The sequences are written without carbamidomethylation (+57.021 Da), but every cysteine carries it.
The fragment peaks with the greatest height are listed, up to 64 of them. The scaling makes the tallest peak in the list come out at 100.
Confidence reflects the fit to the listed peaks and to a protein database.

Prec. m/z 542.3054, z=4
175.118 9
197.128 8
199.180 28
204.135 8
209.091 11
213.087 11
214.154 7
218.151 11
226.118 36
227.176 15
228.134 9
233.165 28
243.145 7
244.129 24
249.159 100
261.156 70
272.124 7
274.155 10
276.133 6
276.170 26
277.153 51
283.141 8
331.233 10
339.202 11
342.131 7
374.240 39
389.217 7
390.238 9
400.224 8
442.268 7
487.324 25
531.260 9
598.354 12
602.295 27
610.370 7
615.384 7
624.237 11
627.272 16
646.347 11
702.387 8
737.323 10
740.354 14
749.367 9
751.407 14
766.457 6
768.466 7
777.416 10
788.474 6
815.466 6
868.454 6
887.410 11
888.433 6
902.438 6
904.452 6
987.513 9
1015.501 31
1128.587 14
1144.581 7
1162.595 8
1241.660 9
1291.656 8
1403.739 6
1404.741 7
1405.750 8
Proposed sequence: YLIFKPDREELFQILNK [firm, 99%]
Modified residues: none; Theoretical neutral mass: 2165.1885 Da; Mass error: +1.9 ppm; Share of listed intensity explained: 56%; Cleavages seen: 10 of 16; Order not fixed by the main ion series: Y1-L2, P6-E10, N16-K17
Annotated peaks:
261.16  y2
374.24  y3
487.32  y4
615.38  y5
751.41  y12++
815.47  y13++
277.15  b2
390.24  b3
1291.66  b10
646.35  b10++
1404.74  b11
243.15  y2-H2O
244.13  y2-NH3
598.35  y5-NH3
249.16  a2
199.18  internal LI-CO
213.09  internal PD
227.18  internal LI
228.13  internal LN
276.13  internal FQ
276.17  internal FK
389.22  internal LFQ
627.27  internal PDREE
740.35  internal PDREEL
1405.75  b11 iso1

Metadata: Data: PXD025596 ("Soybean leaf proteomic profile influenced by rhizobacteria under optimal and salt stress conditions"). Organism(s): Glycine max. Leaf protein extracted with a plant total protein kit after methanol/acetone washes, tryptic digestion, shotgun LC-MS/MS on Orbitrap, Mascot search against soybean RefSeq. Sample details: material: leaf; setting: growth chamber, vermiculite; time: 28 days after planting. Protease used: trypsin. Measurements were performed with Q Exactive HF as the instrument.